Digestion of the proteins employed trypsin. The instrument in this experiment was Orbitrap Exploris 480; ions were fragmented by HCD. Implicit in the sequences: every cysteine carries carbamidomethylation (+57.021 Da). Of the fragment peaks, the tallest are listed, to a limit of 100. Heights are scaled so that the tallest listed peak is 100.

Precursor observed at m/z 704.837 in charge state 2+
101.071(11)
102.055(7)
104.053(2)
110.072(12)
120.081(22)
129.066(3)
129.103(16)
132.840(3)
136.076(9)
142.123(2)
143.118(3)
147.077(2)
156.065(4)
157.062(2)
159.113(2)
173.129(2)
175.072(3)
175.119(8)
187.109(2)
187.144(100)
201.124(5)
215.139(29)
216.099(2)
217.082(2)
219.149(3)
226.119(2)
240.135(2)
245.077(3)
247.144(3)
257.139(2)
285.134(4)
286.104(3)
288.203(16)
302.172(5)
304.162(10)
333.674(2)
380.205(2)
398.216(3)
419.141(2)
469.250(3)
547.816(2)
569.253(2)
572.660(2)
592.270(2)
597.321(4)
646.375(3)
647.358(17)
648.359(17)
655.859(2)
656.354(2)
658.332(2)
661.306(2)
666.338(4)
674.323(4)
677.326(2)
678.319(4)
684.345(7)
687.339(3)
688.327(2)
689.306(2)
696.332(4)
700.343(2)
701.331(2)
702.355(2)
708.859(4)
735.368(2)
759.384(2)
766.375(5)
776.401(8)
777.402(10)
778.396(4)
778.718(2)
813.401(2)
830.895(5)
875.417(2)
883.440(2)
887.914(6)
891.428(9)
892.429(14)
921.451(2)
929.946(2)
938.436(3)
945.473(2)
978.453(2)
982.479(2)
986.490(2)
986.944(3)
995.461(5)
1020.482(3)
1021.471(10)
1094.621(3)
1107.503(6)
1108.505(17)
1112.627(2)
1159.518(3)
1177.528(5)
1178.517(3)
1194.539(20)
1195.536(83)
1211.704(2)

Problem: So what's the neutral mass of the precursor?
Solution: First m/z − 1.00728, then × 2: 1407.659 Da.

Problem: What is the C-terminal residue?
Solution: Arginine, R.

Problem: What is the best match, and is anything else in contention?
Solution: TISSEDEPFN[+0.9840]LR
Estimated confidence: 0.98
Competing matches: none

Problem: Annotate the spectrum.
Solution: 102.055 = immonium E, 120.081 = immonium F, 175.119 = y1, 187.144 = a2, 215.139 = b2, 288.203 = y2, 302.172 = b3, 647.358 = y5, 696.332 = precursor-NH3++, 759.384 = y6-NH3, 776.401 = y6, 891.428 = y7, 1020.482 = y8, 1107.503 = y9, 1177.528 = y10-NH3, 1194.539 = y10

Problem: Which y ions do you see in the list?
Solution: y1, y2, y5, y6, y7, y8, y9 and y10.